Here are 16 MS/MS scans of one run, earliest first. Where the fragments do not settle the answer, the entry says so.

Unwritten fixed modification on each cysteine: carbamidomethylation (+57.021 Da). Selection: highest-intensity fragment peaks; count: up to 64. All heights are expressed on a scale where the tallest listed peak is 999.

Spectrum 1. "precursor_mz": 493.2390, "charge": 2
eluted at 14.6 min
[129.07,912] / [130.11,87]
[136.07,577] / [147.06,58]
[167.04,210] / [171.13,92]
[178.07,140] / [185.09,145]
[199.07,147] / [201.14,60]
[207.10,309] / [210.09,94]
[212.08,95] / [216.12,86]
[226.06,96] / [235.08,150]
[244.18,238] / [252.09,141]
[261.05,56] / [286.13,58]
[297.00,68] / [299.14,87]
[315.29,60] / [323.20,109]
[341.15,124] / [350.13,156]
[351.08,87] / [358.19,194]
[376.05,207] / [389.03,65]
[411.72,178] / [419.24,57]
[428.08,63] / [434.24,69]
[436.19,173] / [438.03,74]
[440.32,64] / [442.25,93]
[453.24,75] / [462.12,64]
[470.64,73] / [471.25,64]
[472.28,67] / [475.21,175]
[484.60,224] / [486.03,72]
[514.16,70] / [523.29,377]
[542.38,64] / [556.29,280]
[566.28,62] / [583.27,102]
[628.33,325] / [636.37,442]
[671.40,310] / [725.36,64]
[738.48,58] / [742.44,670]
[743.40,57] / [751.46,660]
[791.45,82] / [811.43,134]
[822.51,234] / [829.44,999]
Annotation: 167.04 -> y(1)-H2O+ | 185.09 -> y(1)+ | 207.10 -> a(2)+ | 235.08 -> b(2)+ | 299.14 -> y(2)+ | 350.13 -> b(3)+ | 411.72 -> y(7)++ | 419.24 -> y(3)-NH3+ | 436.19 -> y(3)+ | 523.29 -> y(4)+ | 636.37 -> y(5)+ | 751.46 -> y(6)+ | 822.51 -> y(7)+
What it could be:
- YADLSHNR(+10.01) (0.99)
Error: -1.8 ppm; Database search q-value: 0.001; Source protein: Arginine--tRNA ligase, cytoplasmic (RARS1, P54136)

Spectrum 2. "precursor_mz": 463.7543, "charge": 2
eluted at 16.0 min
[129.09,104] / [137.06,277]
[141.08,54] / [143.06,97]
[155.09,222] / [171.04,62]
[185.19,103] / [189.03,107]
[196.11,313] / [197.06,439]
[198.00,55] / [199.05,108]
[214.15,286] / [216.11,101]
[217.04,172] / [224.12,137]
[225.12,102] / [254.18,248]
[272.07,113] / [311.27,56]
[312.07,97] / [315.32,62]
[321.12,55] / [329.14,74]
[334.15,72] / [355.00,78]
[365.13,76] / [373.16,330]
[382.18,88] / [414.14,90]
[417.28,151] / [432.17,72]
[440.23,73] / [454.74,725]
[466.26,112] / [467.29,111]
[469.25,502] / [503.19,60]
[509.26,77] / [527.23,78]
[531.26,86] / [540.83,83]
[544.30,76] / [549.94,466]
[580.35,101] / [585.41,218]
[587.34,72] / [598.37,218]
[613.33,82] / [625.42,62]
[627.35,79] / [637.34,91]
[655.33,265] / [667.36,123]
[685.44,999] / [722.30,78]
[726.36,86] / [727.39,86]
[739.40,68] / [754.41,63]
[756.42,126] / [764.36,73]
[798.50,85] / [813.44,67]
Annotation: 137.06 -> y(1)-H2O+ | 155.09 -> y(1)+ | 214.15 -> a(2)+ | 224.12 -> b(2)-H2O+ | 254.18 -> y(2)+ | 311.27 -> b(3)-H2O+ | 312.07 -> b(3)-NH3+ | 329.14 -> b(3)+ | 365.13 -> y(3)-NH3+ | 382.18 -> y(3)+ | 440.23 -> b(4)-H2O+ | 454.74 -> p-H2O++ | 469.25 -> y(4)+ | 527.23 -> b(5)-H2O+ | 580.35 -> y(5)-H2O+ | 598.37 -> y(5)+ | 655.33 -> b(6)-H2O+ | 667.36 -> y(6)-H2O+ | 685.44 -> y(6)+ | 754.41 -> b(7)-H2O+ | 798.50 -> y(7)+
What it could be:
- QLSESQVK(+8.01) (0.99)
Error: -2.1 ppm; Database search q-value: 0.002; Source protein: Serine/threonine-protein phosphatase 2A catalytic subunit alpha isoform (PPP2CA, P67775)

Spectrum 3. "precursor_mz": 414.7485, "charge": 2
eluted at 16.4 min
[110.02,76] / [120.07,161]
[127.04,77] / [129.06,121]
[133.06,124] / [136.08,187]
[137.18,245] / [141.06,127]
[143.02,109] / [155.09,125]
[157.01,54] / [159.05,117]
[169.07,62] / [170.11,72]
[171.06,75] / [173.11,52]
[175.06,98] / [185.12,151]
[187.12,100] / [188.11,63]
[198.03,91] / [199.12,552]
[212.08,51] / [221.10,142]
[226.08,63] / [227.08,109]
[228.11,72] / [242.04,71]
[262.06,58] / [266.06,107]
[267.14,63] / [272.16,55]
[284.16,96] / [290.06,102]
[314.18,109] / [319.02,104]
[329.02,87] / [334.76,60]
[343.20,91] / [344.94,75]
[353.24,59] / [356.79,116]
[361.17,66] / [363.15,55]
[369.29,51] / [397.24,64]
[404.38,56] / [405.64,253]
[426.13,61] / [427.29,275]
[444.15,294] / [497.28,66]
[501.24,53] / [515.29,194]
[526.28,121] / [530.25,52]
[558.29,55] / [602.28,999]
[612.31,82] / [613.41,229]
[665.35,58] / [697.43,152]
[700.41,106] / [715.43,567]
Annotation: 155.09 -> y(1)+ | 199.12 -> a(2)+ | 227.08 -> b(2)+ | 242.04 -> y(2)+ | 314.18 -> b(3)+ | 343.20 -> y(3)+ | 405.64 -> p-H2O++ | 426.13 -> y(4)-H2O+ | 444.15 -> y(4)+ | 497.28 -> y(5)-H2O+ | 515.29 -> y(5)+ | 602.28 -> y(6)+ | 715.43 -> y(7)+
What it could be:
- ILSATTSK(+8.01) (0.99)
Error: -2.3 ppm; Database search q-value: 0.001; Source protein: Alpha-internexin (INA, Q16352)

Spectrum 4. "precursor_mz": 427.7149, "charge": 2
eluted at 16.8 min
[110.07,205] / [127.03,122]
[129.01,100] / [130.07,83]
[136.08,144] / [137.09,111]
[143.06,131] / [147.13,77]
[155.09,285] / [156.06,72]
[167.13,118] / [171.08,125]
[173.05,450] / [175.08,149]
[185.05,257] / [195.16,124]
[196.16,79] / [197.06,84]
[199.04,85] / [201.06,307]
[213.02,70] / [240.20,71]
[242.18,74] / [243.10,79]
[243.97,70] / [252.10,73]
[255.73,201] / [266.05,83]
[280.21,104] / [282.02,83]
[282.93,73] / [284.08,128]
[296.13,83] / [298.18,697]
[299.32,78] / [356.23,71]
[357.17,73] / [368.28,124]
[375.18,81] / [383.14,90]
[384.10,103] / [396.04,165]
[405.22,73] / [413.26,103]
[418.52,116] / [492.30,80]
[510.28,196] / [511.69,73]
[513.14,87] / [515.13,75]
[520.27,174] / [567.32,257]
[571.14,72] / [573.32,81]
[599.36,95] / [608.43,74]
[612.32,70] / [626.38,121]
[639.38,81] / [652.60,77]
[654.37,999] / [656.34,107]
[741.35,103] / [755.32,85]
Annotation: 167.13 -> y(1)-H2O+ | 173.05 -> a(2)+ | 185.05 -> y(1)+ | 201.06 -> b(2)+ | 255.73 -> y(4)++ | 280.21 -> y(2)-H2O+ | 298.18 -> y(2)+ | 413.26 -> y(3)+ | 492.30 -> y(4)-H2O+ | 510.28 -> y(4)+ | 567.32 -> y(5)+ | 654.37 -> y(6)+
What it could be:
- AESGPDLR(+10.01) (0.99)
Error: -1.9 ppm; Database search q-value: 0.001; Source protein: Desmoplakin (DSP, P15924)

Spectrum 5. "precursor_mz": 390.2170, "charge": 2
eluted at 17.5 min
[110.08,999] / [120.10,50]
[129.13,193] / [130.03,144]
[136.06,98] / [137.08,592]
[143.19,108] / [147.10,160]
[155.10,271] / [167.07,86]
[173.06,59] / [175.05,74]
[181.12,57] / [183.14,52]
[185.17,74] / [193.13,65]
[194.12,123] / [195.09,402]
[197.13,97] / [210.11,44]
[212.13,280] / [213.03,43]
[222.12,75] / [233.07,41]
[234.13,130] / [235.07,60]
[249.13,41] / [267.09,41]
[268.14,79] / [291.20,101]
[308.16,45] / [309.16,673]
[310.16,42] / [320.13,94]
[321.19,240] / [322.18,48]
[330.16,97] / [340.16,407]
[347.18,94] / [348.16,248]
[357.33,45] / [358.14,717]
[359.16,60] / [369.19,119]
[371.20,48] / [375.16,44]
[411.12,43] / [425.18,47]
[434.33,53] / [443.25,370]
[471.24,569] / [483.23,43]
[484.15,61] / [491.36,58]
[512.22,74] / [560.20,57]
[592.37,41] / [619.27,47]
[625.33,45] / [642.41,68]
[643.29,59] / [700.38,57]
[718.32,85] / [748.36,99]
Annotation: 136.06 -> Imm-Y | 137.08 -> y(1)-H2O+ | 155.10 -> y(1)+ | 167.07 -> a(2)+ | 194.12 -> y(2)-H2O+ | 195.09 -> b(2)+ | 212.13 -> y(2)+ | 291.20 -> y(3)-H2O+ | 309.16 -> y(3)+ | 330.16 -> a(3)+ | 340.16 -> b(3)-H2O+ | 358.14 -> b(3)+ | 359.16 -> b(3)+ isotope | 471.24 -> b(4)+ | 642.41 -> y(6)+
What it could be:
- HGYIPGK(+8.01) (0.99)
Error: -2.9 ppm; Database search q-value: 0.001; Source protein: Coronin-1C (CORO1C, Q9ULV4)

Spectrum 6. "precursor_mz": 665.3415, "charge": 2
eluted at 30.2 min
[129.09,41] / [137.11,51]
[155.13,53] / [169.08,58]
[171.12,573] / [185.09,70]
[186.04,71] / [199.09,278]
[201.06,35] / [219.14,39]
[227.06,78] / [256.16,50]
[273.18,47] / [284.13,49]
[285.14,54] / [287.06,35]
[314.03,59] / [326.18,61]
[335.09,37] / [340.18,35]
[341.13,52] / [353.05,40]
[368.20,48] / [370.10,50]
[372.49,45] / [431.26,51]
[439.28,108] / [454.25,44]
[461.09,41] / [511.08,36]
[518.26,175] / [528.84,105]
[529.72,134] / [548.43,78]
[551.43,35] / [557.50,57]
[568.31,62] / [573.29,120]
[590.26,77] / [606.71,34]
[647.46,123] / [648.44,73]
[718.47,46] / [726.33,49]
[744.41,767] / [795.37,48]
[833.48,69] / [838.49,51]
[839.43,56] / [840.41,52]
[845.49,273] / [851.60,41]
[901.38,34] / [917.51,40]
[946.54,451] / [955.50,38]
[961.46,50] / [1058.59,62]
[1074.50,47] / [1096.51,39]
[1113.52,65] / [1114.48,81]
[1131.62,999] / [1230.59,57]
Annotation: 137.11 -> y(1)-H2O+ | 155.13 -> y(1)+ | 171.12 -> a(2)+ | 199.09 -> b(2)+ | 256.16 -> b(3)+ | 284.13 -> y(2)+ | 431.26 -> y(3)+ | 518.26 -> y(4)+ | 528.84 -> y(9)-H2O++ | 568.31 -> b(6)-H2O+ | 647.46 -> y(5)+ | 726.33 -> y(6)-H2O+ | 744.41 -> y(6)+ | 795.37 -> b(8)-NH3+ | 845.49 -> y(7)+ | 946.54 -> y(8)+ | 1074.50 -> y(9)+ | 1113.52 -> y(10)-H2O+ | 1114.48 -> y(10)-NH3+ | 1131.62 -> y(10)+ | 1230.59 -> y(11)+
What it could be:
- VVGQTTPESFEK(+8.01) (0.99)
Error: -1.4 ppm; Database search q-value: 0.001; Source protein: A-kinase anchor protein 12 (AKAP12, Q02952)

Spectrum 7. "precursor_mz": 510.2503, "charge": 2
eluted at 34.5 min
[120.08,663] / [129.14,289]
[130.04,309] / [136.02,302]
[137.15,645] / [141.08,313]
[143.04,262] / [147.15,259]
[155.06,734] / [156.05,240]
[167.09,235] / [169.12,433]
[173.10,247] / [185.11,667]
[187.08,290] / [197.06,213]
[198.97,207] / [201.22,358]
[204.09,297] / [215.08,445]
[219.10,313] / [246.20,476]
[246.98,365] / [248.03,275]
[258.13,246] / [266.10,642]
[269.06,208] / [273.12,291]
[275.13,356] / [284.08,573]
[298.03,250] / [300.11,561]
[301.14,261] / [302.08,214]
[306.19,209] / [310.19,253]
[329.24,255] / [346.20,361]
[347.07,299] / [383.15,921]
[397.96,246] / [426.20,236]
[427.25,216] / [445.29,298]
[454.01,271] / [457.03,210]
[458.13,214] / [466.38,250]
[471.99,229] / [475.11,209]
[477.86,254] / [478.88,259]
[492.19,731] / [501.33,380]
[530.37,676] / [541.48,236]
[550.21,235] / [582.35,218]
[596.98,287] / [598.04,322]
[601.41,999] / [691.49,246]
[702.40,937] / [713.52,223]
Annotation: 120.08 -> Imm-F | 137.15 -> y(1)-H2O+ | 155.06 -> y(1)+ | 169.12 -> b(2)-H2O+ | 187.08 -> b(2)+ | 284.08 -> y(2)+ | 300.11 -> b(3)-H2O+ | 383.15 -> y(3)+ | 501.33 -> p-H2O++ | 530.37 -> y(4)+ | 601.41 -> y(5)+ | 702.40 -> y(6)+
What it could be:
- EGMTAFVEK(+8.01) (0.99)
Error: -2.4 ppm; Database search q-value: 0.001; Source protein: Enoyl-CoA hydratase, mitochondrial (ECHS1, P30084)

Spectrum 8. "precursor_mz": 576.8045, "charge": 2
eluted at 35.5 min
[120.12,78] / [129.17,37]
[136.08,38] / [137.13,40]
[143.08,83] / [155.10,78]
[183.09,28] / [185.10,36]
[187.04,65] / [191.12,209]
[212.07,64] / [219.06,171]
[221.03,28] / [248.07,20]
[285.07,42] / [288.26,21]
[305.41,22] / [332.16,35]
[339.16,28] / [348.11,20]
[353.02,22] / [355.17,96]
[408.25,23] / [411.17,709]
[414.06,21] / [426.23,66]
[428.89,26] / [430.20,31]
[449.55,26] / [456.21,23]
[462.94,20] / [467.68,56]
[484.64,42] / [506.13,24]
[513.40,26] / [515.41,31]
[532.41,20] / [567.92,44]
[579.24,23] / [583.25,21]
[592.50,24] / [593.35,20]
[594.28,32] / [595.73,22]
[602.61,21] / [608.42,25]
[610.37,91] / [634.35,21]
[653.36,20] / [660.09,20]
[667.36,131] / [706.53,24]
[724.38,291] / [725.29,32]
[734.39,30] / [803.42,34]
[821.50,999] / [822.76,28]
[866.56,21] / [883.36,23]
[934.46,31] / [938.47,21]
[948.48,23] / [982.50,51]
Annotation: 120.12 -> Imm-F | 185.10 -> y(1)+ | 191.12 -> a(2)+ | 219.06 -> b(2)+ | 332.16 -> b(3)+ | 408.25 -> y(4)-H2O+ | 411.17 -> y(9)++ or b(4)-H2O+ | 426.23 -> y(4)+ | 513.40 -> y(5)+ | 610.37 -> y(6)+ | 667.36 -> y(7)+ | 724.38 -> y(8)+ | 725.29 -> y(8)+ isotope | 803.42 -> y(9)-H2O+ | 821.50 -> y(9)+ | 934.46 -> y(10)+
What it could be:
- AFIPGGPSPGSR(+10.01) (0.99)
Error: -1.6 ppm; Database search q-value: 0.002; Source protein: Putative phospholipase B-like 2 (PLBD2, Q8NHP8)

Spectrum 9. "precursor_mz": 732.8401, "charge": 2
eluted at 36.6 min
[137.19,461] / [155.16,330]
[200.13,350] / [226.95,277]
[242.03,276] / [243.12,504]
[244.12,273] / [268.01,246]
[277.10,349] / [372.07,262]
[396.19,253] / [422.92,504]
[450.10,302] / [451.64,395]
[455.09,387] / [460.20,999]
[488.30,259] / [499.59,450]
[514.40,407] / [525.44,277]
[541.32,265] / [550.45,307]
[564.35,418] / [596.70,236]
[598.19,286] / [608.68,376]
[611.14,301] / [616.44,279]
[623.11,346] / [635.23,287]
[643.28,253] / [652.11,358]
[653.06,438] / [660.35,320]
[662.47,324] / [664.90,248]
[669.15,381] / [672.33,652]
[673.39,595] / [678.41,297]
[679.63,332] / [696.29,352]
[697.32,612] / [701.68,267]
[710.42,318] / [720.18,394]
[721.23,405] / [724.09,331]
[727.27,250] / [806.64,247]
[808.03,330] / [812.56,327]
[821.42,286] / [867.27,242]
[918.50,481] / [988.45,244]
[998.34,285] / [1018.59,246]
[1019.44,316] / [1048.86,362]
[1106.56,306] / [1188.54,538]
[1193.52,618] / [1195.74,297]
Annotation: 137.19 -> y(1)-H2O+ | 155.16 -> y(1)+ | 268.01 -> y(2)+ | 277.10 -> b(2)+ | 635.23 -> b(5)-H2O+ | 653.06 -> b(5)+ | 724.09 -> p-H2O++ | 812.56 -> y(7)+ | 1188.54 -> y(10)+
What it could be:
- FEDCTSENTLIK(+8.01) (0.60)

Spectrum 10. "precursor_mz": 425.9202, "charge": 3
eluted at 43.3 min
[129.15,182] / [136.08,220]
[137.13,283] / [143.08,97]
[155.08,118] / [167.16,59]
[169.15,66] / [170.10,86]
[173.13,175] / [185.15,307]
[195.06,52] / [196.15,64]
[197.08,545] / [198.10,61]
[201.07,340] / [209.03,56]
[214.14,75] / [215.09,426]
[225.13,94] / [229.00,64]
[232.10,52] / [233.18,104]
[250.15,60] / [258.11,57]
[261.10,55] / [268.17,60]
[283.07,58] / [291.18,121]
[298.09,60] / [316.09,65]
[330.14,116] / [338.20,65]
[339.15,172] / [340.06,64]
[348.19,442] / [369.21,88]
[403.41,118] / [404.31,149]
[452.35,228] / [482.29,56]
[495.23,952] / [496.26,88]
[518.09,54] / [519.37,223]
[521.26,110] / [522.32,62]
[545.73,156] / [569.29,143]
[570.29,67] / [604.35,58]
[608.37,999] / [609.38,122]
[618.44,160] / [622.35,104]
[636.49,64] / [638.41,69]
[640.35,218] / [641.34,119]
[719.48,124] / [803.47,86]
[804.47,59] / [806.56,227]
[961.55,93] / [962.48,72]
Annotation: 137.13 -> y(1)-H2O+ | 155.08 -> y(1)+ | 214.14 -> a(2)+ | 225.13 -> b(2)-NH3+ | 291.18 -> y(2)+ | 330.14 -> b(6)++ | 339.15 -> b(3)-H2O+ | 404.31 -> y(3)+ | 518.09 -> y(9)++ | 519.37 -> y(4)+ | 618.44 -> y(5)+ | 640.35 -> b(6)-H2O+ | 641.34 -> b(6)-H2O+ isotope | 719.48 -> y(6)+ | 806.56 -> y(7)+
What it could be:
- QIDLSTVDLK(+8.01)K(+8.01) (0.99)
Error: -2.3 ppm; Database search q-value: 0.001; Source protein: Mesencephalic astrocyte-derived neurotrophic factor (MANF, P55145)

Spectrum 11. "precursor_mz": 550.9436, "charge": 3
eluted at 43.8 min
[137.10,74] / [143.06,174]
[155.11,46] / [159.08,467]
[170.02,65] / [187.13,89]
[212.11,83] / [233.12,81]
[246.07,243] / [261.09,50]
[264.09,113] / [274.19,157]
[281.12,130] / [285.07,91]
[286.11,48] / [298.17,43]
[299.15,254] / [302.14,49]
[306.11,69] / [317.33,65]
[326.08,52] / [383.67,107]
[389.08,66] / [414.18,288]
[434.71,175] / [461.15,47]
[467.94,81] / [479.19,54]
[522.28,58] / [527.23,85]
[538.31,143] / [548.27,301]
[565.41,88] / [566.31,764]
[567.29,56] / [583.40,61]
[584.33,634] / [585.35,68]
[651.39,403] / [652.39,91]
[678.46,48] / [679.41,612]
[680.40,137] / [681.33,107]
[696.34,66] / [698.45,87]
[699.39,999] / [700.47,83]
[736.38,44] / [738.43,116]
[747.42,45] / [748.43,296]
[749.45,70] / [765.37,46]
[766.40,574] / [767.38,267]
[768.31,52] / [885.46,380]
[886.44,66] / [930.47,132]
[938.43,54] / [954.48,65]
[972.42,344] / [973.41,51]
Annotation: 137.10 -> y(1)-H2O+ | 155.11 -> y(1)+ | 159.08 -> Imm-W | 212.11 -> y(2)+ | 264.09 -> b(2)-NH3+ or y(5)++ | 281.12 -> b(2)+ | 299.15 -> y(3)+ | 383.67 -> b(7)++ | 414.18 -> y(4)+ | 467.94 -> b(8)-H2O++ | 479.19 -> b(4)+ | 527.23 -> y(5)+ | 538.31 -> a(5)+ | 548.27 -> b(5)-H2O+ | 566.31 -> b(5)+ | 584.33 -> y(6)+ | 585.35 -> y(6)+ isotope | 651.39 -> a(6)+ | 679.41 -> b(6)+ | 680.40 -> b(6)+ isotope | 699.39 -> y(7)+ | 700.47 -> y(7)+ isotope | 748.43 -> b(7)-H2O+ | 749.45 -> b(7)-H2O+ isotope | 766.40 -> b(7)+ | 767.38 -> b(7)+ isotope | 885.46 -> y(8)+ | 886.44 -> y(8)+ isotope | 954.48 -> y(9)-H2O+ | 972.42 -> y(9)+ | 973.41 -> y(9)+ isotope
What it could be:
- NR(+10.01)PTSISWDGLDSGK(+8.01) (0.99)
Error: -2.3 ppm; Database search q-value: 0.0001; Source protein: Phosphatidylethanolamine-binding protein 1 (PEBP1, P30086)

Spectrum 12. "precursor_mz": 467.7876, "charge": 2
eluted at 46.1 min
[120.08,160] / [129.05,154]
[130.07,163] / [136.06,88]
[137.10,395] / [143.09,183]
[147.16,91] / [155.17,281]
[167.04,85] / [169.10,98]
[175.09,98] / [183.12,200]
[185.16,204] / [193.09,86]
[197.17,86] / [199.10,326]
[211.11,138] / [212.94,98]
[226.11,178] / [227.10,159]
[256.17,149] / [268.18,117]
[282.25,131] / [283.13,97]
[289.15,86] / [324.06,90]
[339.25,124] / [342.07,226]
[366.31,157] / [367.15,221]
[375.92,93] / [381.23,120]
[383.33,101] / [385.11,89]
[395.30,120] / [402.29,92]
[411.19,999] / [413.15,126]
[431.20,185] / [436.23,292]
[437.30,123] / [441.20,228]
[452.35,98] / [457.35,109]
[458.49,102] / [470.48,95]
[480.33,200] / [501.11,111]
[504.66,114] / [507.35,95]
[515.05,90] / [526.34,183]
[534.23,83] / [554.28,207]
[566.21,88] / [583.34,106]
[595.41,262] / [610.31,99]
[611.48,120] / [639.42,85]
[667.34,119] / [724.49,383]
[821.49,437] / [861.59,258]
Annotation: 137.10 -> y(1)-H2O+ | 155.17 -> y(1)+ | 183.12 -> a(2)+ | 193.09 -> b(2)-H2O+ | 211.11 -> b(2)+ | 268.18 -> y(2)+ | 381.23 -> y(3)+ | 411.19 -> y(7)++ | 480.33 -> y(4)+ | 554.28 -> b(5)+ | 595.41 -> y(5)+ | 667.34 -> b(6)+ | 724.49 -> y(6)+ | 821.49 -> y(7)+
What it could be:
- LPEDVLLK(+8.01) (0.99)
Error: -2.1 ppm; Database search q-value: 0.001; Source protein: Geranylgeranyl transferase type-2 subunit alpha (RABGGTA, Q92696)

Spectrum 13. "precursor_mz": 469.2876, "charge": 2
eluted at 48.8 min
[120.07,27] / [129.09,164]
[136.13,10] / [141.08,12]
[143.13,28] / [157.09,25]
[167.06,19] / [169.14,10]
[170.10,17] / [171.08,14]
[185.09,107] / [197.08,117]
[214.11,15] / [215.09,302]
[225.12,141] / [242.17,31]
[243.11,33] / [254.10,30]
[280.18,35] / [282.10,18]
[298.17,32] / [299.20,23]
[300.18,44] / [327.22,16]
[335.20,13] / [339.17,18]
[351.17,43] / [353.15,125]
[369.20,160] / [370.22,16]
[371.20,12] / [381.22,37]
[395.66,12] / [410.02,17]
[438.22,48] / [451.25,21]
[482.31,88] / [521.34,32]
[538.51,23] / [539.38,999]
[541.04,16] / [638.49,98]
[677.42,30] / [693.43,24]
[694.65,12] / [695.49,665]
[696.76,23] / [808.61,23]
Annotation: 185.09 -> y(1)+ | 215.09 -> a(2)+ | 225.12 -> b(2)-H2O+ | 243.11 -> b(2)+ | 280.18 -> y(2)-H2O+ | 298.17 -> y(2)+ | 300.18 -> b(3)+ | 351.17 -> y(3)-H2O+ | 369.20 -> y(3)+ | 370.22 -> y(3)+ isotope | 381.22 -> b(4)-H2O+ | 438.22 -> b(5)-H2O+ | 482.31 -> y(4)+ | 521.34 -> y(5)-H2O+ | 539.38 -> y(5)+ | 638.49 -> y(6)+ | 677.42 -> y(7)-H2O+ | 695.49 -> y(7)+ | 808.61 -> y(8)+
What it could be:
- ELGVGIALR(+10.01) (0.99)
Error: -2.7 ppm; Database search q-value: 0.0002; Source protein: Fatty acid-binding protein 5 (FABP5, Q01469)

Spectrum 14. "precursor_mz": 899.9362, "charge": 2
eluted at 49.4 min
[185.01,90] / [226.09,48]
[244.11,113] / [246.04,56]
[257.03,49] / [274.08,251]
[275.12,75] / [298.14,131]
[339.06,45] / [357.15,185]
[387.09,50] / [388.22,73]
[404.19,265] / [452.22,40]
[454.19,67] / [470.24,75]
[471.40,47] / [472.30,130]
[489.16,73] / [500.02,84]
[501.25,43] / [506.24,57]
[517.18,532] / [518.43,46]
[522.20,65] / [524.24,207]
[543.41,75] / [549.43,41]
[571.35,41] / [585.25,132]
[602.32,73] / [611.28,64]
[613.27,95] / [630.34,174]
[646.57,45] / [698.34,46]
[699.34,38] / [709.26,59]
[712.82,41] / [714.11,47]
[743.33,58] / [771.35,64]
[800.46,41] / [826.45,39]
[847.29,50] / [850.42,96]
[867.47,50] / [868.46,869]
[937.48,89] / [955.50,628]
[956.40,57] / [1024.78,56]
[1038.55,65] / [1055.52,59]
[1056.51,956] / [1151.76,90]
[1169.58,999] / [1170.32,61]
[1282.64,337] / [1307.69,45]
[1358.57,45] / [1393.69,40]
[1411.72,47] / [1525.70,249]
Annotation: 185.01 -> y(1)+ | 246.04 -> a(2)+ | 257.03 -> b(2)-NH3+ | 274.08 -> b(2)+ | 298.14 -> y(2)+ | 388.22 -> b(3)+ | 489.16 -> a(4)+ | 500.02 -> b(4)-NH3+ | 506.24 -> y(4)-H2O+ | 517.18 -> b(4)+ | 524.24 -> y(4)+ | 585.25 -> y(10)++ | 602.32 -> a(5)+ | 611.28 -> y(5)+ | 613.27 -> b(5)-NH3+ | 630.34 -> b(5)+ | 743.33 -> b(6)+ | 771.35 -> y(6)+ | 826.45 -> b(7)-H2O+ | 850.42 -> y(7)-H2O+ | 868.46 -> y(7)+ | 937.48 -> y(8)-H2O+ | 955.50 -> y(8)+ | 956.40 -> y(8)+ isotope | 1038.55 -> y(9)-H2O+ | 1056.51 -> y(9)+ | 1169.58 -> y(10)+ | 1282.64 -> y(11)+ | 1393.69 -> y(12)-H2O+ | 1411.72 -> y(12)+ | 1525.70 -> y(13)+
What it could be:
- ICNEILTSPCSPEIR(+10.01) (0.99)
Error: -2.8 ppm; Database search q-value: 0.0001; Source protein: Condensin complex subunit 3 (NCAPG, Q9BPX3)

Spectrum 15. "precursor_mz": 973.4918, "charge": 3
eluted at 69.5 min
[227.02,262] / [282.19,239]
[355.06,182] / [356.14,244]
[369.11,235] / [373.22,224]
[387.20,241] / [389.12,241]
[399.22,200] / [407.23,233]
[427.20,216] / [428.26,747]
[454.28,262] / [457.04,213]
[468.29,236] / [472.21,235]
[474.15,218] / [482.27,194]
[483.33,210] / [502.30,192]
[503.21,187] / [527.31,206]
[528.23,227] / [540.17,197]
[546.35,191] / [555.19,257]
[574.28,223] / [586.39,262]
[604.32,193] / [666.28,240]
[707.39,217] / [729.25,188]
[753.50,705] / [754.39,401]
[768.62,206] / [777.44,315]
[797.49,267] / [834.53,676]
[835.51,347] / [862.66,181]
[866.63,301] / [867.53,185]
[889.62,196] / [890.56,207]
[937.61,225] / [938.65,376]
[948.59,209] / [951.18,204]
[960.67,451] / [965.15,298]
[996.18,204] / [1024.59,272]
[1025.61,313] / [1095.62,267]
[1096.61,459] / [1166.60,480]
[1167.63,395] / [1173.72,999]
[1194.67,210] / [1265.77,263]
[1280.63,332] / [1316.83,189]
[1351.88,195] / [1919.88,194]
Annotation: 369.11 -> b(3)-H2O+ | 387.20 -> b(3)+ | 389.12 -> y(6)++ | 399.22 -> y(3)+ | 474.15 -> b(4)+ | 502.30 -> y(8)++ | 555.19 -> b(5)-H2O+ | 707.39 -> y(19)+++ | 777.44 -> y(6)+ | 890.56 -> y(7)+ | 960.67 -> y(17)++ | 996.18 -> y(18)++ | 1096.61 -> b(10)+ | 1173.72 -> y(21)++ | 1316.83 -> y(11)+ | 1919.88 -> y(17)+
What it could be:
- WAESVPEEAPGFSNTSLIILHQLEDK(+8.01) (0.90)
Error: -1.8 ppm; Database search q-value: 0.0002; Source protein: Nuclear pore complex protein Nup133 (NUP133, Q8WUM0)

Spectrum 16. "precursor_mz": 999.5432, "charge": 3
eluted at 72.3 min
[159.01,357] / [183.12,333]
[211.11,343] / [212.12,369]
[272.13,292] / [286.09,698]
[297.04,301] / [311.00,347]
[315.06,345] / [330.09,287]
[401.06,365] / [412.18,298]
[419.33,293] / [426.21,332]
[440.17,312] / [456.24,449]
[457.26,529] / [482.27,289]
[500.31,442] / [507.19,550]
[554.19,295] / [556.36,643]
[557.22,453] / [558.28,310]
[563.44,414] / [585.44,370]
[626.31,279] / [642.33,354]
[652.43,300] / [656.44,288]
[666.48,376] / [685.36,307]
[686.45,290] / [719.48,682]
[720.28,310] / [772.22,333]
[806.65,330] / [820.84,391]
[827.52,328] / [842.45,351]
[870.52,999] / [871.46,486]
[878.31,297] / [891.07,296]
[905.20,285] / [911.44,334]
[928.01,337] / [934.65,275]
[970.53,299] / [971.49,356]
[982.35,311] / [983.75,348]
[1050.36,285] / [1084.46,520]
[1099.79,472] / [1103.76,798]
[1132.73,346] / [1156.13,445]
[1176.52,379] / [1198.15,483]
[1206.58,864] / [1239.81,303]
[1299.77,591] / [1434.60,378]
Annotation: 563.44 -> y(5)+ | 585.44 -> b(5)+ or y(16)+++ | 719.48 -> y(7)+ | 720.28 -> y(7)+ isotope | 806.65 -> y(8)+ | 820.84 -> y(15)++ | 870.52 -> b(15)-H2O++ | 928.01 -> y(17)++ | 1099.79 -> y(20)++ | 1103.76 -> y(11)+ | 1156.13 -> y(21)++ | 1206.58 -> y(22)++ | 1239.81 -> y(12)+ | 1299.77 -> y(23)++
What it could be:
- LGDLWTLDIDTLTWNK(+8.01)PSLSGVAPLPR(+10.01) (0.90)
Error: -2.0 ppm; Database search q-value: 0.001; Source protein: Host cell factor 1 (HCFC1, P51610)

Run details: Source species: Homo sapiens. The study maps the human mitochondrial TOM complex interactome and identifies TRABD as a new interactor. In this dataset, HEK293 cells were treated with TRABD siRNA or non-targeting siRNA, SILAC labelled, and lysates were mixed to measure the effect of TRABD knockdown on the cellular proteome, in four biological replicates with a label switch. Conditions of this sample: strain: HEK293 Flp-In T-REx; material: whole cell lysate; medium: SILAC DMEM high glucose with 10% dialyzed FBS; time: 72 h after siRNA transfection; silac mix: TRABD siRNA versus non-targeting siRNA. Proteins were cut into peptides with trypsin. The instrument in this experiment was Orbitrap Ascend; ions were fragmented by HCD. Fragments were measured at unit resolution, so match them within 0.5 m/z.